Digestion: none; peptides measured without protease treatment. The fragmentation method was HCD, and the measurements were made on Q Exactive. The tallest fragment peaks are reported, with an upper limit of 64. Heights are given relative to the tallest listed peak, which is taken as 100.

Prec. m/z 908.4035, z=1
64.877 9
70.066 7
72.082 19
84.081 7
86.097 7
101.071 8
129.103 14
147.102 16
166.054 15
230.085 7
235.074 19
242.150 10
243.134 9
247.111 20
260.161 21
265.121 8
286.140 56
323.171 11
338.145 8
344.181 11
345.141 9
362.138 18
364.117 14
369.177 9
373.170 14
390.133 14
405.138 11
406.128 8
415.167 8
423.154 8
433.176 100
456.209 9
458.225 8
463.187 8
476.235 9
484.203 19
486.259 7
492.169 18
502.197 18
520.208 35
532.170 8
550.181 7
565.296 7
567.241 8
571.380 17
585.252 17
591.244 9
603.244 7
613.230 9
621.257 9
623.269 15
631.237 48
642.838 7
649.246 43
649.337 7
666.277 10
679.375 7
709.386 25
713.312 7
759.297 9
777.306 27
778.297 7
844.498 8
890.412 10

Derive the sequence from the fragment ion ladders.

With a charge of 1+, the precursor at m/z 908.4035 amounts to 907.396 Da as a neutral molecule.

For the y series, read from the C-terminus and start from water plus a proton (19.018):
y2 260.161: +241.143 = a gap, perhaps L/I + Q
y4 476.235: +216.074 = a gap, perhaps C + L/I, or D + T, or E + S
y5 623.269: +147.034 = M(+15.99)
Subtract the last y ion from the whole peptide (MH+): 285.13 = a gap, perhaps E + R, or V + W

For the b series, read from the N-terminus and start from a proton (1.007):
b ion 286.140: +285.133 = a gap, perhaps E + R, or V + W
b ion 433.176: +147.036 = M(+15.99)
b ion 520.208: +87.032 = S
b ion 649.246: +129.038 = E
b ion 777.306: +128.060 = Q
Delta mass, final b ion to full peptide (MH+ minus water): 113.09 = L/I

So far the sequence reads {285.133}M[+15.9949]SEQL, with masses in place of the unread parts. Mass does not tell L from I, so L stands for either.

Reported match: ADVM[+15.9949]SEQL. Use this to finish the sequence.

285.133 = ADV (calculated 285.132)
Calculated mass 907.396 Da; observed 907.396 Da.

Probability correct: 99%
Fragment assignments: immonium V at 72.082; immonium L/I at 86.097; immonium Q at 101.071; int M[+15.9949]S at 235.074; y2-H2O at 242.150; int VM[+15.9949] at 247.111; y2 at 260.161; b3 at 286.140; int SEQ at 345.141; int DVM[+15.9949] at 362.138; int M[+15.9949]SE at 364.117; b4-CH4SO at 369.177; b4-H2O at 415.167; b4 at 433.176; b5-CH4SO at 456.209; y4-H2O at 458.225; int VM[+15.9949]SE at 463.187; y4 at 476.235; b5-H2O at 502.197; b5 at 520.208; b6-CH4SO at 585.252; a6 at 621.257; y5 at 623.269; b6-H2O at 631.237; b6 at 649.246; b7-CH4SO at 713.312; b7-H2O at 759.297; b7 at 777.306